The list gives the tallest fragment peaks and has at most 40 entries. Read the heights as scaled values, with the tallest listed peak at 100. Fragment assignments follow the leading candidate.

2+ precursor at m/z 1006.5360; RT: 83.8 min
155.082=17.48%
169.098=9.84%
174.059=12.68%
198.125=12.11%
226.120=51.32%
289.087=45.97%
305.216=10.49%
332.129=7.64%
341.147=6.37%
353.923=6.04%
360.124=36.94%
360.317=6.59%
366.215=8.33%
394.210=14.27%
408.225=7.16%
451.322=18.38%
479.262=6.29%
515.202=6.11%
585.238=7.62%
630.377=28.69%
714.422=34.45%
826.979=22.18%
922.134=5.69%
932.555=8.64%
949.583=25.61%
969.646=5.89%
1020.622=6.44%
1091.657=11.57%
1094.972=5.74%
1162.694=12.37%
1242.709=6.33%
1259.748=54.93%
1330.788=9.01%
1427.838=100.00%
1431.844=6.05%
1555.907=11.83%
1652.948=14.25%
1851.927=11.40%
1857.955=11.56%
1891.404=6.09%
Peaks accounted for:
1427.838: y12
1259.748: y10
226.120: int. APG
289.087: b2
360.124: b3
714.422: y12++
630.377: y10++
949.583: y6
826.979: y15++
451.322: y1
155.082: int. PG
394.210: int. PGAPA
1652.948: y15
174.059: b1
1162.694: y9
1555.907: y14
1091.657: y8
305.216: cleaved tag
169.098: int. AP
1330.788: y11
932.555: y6-NH3
332.129: a3
585.238: b6
408.225: int. PAPAA
1020.622: y7
341.147: int. DAPG
479.262: int. PAPAAA
ID: [Acetyl]-MDAPGAPAPAAAPSSARK[TMTpro] (secure)
Modifications: acetylation on the N-terminus and a TMTpro tag on K18
Elemental formula: C80[13C]7H143N23[15N]2O27S
Precursor error: +4.6 ppm
Explained intensity: 86%
Backbone bonds with an ion: 12 of 17
Source protein: Rho-related GTP-binding protein RhoF (Rhof, Q8BYP3)
Taxon: Mus musculus

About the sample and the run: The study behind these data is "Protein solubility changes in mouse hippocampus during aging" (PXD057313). The sample material stems from Mus musculus. Experimental condition: run type: fraction series; material: hippocampus; fraction: 27. Protease: trypsin. Acquired on Orbitrap Exploris 480 with HCD.